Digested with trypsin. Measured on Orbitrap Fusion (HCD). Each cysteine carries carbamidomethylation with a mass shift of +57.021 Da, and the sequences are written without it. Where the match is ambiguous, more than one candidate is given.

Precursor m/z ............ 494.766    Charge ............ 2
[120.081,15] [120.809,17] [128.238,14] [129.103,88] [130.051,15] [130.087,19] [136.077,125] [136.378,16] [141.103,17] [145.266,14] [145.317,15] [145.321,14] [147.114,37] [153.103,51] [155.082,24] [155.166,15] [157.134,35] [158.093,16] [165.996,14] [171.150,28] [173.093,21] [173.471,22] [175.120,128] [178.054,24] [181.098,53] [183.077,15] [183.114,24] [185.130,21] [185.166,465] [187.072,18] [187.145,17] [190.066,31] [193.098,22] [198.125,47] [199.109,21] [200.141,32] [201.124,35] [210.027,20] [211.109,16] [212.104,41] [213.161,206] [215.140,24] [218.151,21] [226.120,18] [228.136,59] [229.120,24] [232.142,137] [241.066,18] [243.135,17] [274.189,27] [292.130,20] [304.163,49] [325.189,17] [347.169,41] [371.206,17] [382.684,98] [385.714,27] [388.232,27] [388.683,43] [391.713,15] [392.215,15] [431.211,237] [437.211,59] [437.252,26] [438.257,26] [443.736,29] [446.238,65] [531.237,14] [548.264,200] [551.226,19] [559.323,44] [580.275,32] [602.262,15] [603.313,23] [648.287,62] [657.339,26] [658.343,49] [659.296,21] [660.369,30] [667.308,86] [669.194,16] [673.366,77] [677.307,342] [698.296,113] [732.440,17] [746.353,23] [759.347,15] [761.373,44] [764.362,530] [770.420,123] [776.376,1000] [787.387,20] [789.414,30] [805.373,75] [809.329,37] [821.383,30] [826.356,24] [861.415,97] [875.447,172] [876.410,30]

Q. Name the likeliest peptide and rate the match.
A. {"IVVECNVR": "99%"}

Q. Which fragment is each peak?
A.
175.12: y1
274.19: y2
388.23: y3
548.26: y4
677.31: y5
776.38: y6
875.45: y7
213.16: b2
158.09: y1-17
371.21: y3-17
531.24: y4-17
659.30: y5-18
759.35: y6-17
185.17: a2
201.12: int. VE-28
211.11: int. VE-18
229.12: int. VE

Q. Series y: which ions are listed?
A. y1, y2, y3, y4, y5, y6 and y7.

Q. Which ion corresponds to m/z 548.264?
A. The peak at m/z 548.264 is y4: the last 4 residues (CNVR), charge 1+.

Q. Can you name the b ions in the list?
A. b2.